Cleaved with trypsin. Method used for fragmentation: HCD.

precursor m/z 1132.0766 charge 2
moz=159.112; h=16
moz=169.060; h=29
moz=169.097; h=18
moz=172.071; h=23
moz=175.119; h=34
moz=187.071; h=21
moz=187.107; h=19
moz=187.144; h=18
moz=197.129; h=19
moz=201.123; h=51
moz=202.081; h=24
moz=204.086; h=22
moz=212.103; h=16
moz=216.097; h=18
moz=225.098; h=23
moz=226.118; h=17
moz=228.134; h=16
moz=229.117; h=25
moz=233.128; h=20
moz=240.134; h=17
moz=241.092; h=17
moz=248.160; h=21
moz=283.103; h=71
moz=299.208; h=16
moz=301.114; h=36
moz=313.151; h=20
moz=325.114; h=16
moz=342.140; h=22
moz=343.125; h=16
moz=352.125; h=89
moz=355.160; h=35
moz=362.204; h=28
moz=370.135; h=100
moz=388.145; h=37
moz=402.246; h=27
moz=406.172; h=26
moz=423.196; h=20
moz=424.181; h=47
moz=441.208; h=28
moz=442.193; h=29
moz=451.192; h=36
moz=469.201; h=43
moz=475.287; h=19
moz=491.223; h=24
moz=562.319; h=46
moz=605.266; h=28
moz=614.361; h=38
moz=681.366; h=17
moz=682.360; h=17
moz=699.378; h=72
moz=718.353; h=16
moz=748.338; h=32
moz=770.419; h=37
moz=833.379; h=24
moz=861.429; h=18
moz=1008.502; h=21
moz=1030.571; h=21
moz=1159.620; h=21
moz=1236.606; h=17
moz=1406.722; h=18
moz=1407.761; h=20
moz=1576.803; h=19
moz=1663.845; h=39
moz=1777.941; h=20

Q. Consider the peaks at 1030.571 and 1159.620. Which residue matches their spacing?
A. The distance between the peaks is 129.049, which fits the residue mass of glutamate (E), 129.043.

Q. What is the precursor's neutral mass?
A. Multiplying (m/z − 1.00728) by 2 gives a neutral mass of 2262.139 Da.

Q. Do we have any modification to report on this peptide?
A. The answer is no.

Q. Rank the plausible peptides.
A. EGNSVLSGFNVEFLAHSLNTK
Reliability: 99%

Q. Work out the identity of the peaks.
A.
b2-H2O: 169.06
b2: 187.07
y2: 248.16
b3-H2O: 283.10
b3: 301.11
y3: 362.20
b4-H2O: 370.14
b4: 388.15
internal-SGFN: 406.17
b5-H2O: 469.20
y4: 475.29
y5: 562.32
y6-H2O: 681.37
y6: 699.38
y7: 770.42
b19(2+): 1008.50
y9: 1030.57
y10: 1159.62
y14: 1576.80
y15: 1663.85

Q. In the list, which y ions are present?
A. y2, y3, y4, y5, y6, y7, y9, y10, y14 and y15.